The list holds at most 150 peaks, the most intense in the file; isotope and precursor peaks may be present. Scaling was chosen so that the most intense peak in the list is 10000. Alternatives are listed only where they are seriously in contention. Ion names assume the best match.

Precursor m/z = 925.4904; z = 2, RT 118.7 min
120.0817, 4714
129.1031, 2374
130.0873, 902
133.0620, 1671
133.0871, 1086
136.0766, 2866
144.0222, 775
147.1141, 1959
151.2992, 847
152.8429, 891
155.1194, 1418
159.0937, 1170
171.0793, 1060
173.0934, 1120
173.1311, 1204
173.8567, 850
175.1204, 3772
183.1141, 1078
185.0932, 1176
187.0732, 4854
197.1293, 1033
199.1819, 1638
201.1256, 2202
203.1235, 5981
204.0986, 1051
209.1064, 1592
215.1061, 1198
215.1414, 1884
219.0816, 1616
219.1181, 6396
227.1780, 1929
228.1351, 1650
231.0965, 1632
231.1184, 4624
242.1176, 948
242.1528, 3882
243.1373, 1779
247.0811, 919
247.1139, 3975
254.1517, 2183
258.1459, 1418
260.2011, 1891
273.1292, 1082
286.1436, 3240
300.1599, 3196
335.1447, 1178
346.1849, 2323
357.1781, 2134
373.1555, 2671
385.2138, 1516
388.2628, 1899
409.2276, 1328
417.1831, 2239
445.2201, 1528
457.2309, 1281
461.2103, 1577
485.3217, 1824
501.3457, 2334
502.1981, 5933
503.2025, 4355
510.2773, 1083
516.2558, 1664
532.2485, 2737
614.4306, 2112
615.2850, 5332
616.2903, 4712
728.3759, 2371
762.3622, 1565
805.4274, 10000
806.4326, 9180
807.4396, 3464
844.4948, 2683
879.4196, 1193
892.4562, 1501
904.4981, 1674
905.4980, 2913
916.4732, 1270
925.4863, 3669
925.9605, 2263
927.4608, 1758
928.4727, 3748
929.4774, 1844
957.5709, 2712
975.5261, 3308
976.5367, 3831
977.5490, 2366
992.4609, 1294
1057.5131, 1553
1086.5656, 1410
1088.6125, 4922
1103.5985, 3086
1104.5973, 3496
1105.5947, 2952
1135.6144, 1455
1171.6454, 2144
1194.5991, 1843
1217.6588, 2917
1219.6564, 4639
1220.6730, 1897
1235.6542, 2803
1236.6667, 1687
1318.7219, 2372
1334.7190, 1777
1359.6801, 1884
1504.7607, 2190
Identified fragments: 147.1141 -> y1 +K, 260.2011 -> y2 +L, 388.2628 -> y3 +Q, 501.3457 -> y4 +L, 614.4306 -> y5 +L, 844.4948 -> y7 +DD, 957.5709 -> y8 +L, 1088.6125 -> y9 +M, 1219.6564 -> y10 +M, 1318.7219 -> y11 +V, 247.1139 -> b2 +M(+15.99)V, 346.1849 -> b3 +V, 461.2103 -> b4 +D, 532.2485 -> b5 +A, 762.3622 -> b7 +VM, 129.1031 -> y1-H2O, 130.0873 -> y1-NH3, 183.1141 -> b2-CH4SO, 1057.5131 -> b10-CH4SO, 219.1181 -> a2, 916.4732 -> precursor-H2O++, 925.4863 -> precursor++, 286.1436 -> internal VDA, 385.2138 -> internal VVDA, 417.1831 -> internal DAVM, 457.2309 -> internal LDDL
Ranked matches:
1. M(+15.99)VVDAVMMLDDLLQLK (strong, 95%)
2. MVVDAVM(+15.99)MLDDLLQLK (very weak, 5%)
Monoisotopic mass: 1848.9399 Da
Precursor error: +14.2 ppm
Explained intensity: 25%
Backbone bonds with an ion: 13 of 15
From protein: T-complex protein 1 subunit eta (CCT7, Q99832)
Neutral mass: 1848.966 Da
Order not fixed by the main ion series: M1-V2

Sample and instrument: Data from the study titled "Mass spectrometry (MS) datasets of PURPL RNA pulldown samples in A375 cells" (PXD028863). Organism of origin: Homo sapiens. Experimental condition: strain: A375; material: cell lysate; treatment: RNA pulldown bait PURPL RNA; extract: RNA pulldown, in-gel trypsin digest. Protein digestion was performed with trypsin. Acquisition details: instrument Orbitrap Fusion, fragmentation HCD.